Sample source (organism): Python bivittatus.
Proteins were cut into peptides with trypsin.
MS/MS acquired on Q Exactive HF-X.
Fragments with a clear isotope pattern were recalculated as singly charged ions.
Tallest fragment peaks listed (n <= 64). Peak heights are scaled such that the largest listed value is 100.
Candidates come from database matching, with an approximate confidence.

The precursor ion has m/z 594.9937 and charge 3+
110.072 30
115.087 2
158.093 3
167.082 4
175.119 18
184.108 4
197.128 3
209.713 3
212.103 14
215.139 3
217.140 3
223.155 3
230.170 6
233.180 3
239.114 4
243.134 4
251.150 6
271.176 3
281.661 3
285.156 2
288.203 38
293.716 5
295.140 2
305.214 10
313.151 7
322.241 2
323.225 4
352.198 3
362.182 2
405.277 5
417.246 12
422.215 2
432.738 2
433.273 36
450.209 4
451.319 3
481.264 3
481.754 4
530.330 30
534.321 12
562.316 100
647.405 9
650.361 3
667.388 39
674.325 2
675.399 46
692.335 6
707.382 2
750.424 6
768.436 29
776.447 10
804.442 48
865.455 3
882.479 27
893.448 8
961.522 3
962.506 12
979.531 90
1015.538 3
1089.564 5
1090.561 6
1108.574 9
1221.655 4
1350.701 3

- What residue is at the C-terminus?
  Arginine [R].

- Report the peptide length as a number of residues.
  Number of residues: 12.

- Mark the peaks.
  {"b2": 562.316, "y8": 979.531, "b4": 804.442, "b3": 675.399, "y5": 667.388, "y2": 288.203, "b1": 433.273, "y4": 530.330, "Imm-H": 110.072, "y6": 768.436, "y7": 882.479, "y1": 175.119, "internal-PN": 212.103, "a2": 534.321, "y8-17": 962.506, "y3": 417.246, "a4": 776.447, "whole tag": 305.214, "a3": 647.405, "y9": 1108.574, "internal-PNT": 313.151, "y9-18": 1090.561, "internal-PNTHLE": 692.335, "y6-18": 750.424, "internal-HL": 251.150, "a1": 405.277, "y10": 1221.655, "internal-TH": 239.114, "internal-EL": 243.134, "internal-PNTH": 450.209, "y8-17^2": 481.754, "internal-PN-28": 184.108, "y2-17": 271.176, "b6": 1015.538, "y7-17": 865.455, "y11": 1350.701, "internal-HL-28": 223.155, "y8-18^2": 481.264, "y1-17": 158.093, "internal-EL-28": 215.139, "internal-THL": 352.198, "y5-17": 650.361, "y8-18": 961.522, "y7-18^2": 432.738, "internal-PNT-18": 295.140}

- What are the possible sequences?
  [+304.2071]-QELEPNTHLEIR, almost certain, 99%

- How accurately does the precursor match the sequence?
  Since the calculated m/z is 594.9938, the error works out to -0.2 ppm.